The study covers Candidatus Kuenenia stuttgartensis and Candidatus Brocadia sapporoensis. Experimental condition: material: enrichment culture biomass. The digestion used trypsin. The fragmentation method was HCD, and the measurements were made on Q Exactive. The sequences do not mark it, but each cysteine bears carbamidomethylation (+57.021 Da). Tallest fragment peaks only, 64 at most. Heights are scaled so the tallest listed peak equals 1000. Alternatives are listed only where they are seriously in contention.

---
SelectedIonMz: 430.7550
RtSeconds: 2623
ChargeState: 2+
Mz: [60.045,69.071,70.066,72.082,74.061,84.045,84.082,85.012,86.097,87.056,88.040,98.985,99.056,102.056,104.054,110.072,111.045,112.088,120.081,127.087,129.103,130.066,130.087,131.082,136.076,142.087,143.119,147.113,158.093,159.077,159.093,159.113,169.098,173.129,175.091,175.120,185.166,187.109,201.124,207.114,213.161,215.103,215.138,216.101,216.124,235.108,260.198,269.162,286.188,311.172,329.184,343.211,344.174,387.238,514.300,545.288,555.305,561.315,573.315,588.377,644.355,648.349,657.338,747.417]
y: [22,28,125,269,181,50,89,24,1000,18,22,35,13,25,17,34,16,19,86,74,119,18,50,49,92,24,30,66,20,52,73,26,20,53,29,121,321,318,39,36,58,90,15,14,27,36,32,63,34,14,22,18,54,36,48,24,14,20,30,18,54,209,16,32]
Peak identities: 60.05 (immonium S), 72.08 (immonium V), 86.10 (immonium L/I), 112.09 (immonium R-NH3), 158.09 (y1-NH3), 159.09 (immonium W), 159.11 (internal VS-CO), 169.10 (internal VS-H2O), 173.13 (internal SI-CO), 175.12 (y1), 185.17 (a2), 187.11 (internal VS), 201.12 (internal SI), 213.16 (b2), 344.17 (y2-NH3), 561.32 (y4), 648.35 (y5), 747.42 (y6)
Candidate sequences:
- IVSSIWR | 0.90
Modified residues: none
Theoretical neutral mass: 859.4916 Da
Precursor mass error: +4.5 ppm
Intensity explained: 57%
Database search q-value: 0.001
Observed mass: 859.495 Da
Residues the ladder does not order: S4-W6